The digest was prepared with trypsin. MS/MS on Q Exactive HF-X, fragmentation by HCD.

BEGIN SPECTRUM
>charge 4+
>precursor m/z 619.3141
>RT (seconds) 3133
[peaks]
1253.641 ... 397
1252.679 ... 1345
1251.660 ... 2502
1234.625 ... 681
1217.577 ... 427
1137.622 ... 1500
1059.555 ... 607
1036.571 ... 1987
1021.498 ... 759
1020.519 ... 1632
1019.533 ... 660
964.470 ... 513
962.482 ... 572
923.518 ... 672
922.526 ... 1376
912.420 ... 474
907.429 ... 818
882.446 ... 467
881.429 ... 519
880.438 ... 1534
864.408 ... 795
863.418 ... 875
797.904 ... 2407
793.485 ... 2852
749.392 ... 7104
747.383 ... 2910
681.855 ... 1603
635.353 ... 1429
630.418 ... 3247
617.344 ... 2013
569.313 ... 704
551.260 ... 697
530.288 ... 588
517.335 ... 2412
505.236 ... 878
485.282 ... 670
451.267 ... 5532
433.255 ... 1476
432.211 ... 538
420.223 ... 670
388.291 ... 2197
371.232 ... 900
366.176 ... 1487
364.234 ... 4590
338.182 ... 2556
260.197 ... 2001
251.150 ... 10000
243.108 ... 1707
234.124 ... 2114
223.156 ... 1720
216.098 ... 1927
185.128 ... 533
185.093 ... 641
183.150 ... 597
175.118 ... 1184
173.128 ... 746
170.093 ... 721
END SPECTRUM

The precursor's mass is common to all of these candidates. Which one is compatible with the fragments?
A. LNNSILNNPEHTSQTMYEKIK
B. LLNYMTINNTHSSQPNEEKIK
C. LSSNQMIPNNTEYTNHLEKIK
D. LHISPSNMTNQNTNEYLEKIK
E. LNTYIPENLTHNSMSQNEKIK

The answer is LHISPSNMTNQNTNEYLEKIK, option D. Looking at matched b and y ions, we get 3 for A, 3 for B, 4 for C, 19 for D and 3 for E.

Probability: 99%
Peaks accounted for: 185.093 is int SP | 216.098 is int TN | 223.156 is a2 | 243.108 is int NQ | 251.150 is b2 | 260.197 is y2 | 338.182 is int HIS | 364.234 is b3 | 371.232 is int LEK | 388.291 is y3 | 432.211 is b8-NH3++ | 433.255 is b4-H2O | 451.267 is b4 | 517.335 is y4 | 569.313 is y9++ | 617.344 is b6-H2O | 630.418 is y5 | 635.353 is b6 | 681.855 is y11-NH3++ | 747.383 is y12++ | 749.392 is b7 | 793.485 is y6 | 797.904 is y13++ | 863.418 is y14++ | 880.438 is b8 | 922.526 is y7 | 964.470 is b9-NH3 | 1019.533 is y8-NH3 | 1036.571 is y8 | 1137.622 is y9 | 1234.625 is y10-NH3 | 1251.660 is y10